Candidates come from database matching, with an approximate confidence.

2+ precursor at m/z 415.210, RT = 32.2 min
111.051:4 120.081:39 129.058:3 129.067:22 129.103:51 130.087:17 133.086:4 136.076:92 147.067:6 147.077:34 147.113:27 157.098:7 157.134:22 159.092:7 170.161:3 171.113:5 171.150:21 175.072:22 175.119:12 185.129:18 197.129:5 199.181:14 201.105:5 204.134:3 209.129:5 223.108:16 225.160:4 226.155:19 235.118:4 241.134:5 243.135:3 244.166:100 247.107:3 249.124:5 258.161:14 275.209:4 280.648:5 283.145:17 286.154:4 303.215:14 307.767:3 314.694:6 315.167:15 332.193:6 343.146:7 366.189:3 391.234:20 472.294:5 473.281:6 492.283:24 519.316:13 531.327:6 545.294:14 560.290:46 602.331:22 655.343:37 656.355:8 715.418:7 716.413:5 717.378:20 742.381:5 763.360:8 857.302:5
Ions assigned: 147.113 is y(1) +K, 244.166 is y(2) +P, 391.234 is y(3) +F, 492.283 is y(4) +T, 655.343 is y(5) +Y, 742.381 is y(6) +S, 175.072 is b(2) +SS, 129.103 is y(1)-H2O, 130.087 is y(1)-NH3, 226.155 is y(2)-H2O, 147.077 is a(2), 249.124 is int TF, 120.081 is immonium F, 136.076 is immonium Y
Peptide call: SSYTFPK
Estimated confidence: 99%
Mods: none
Molecular formula: C39H56N8O12
Monoisotopic mass: 828.4018 Da
Backbone bonds with an ion: 6 of 6

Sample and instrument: Sample: Homo sapiens. The fragmentation method was HCD.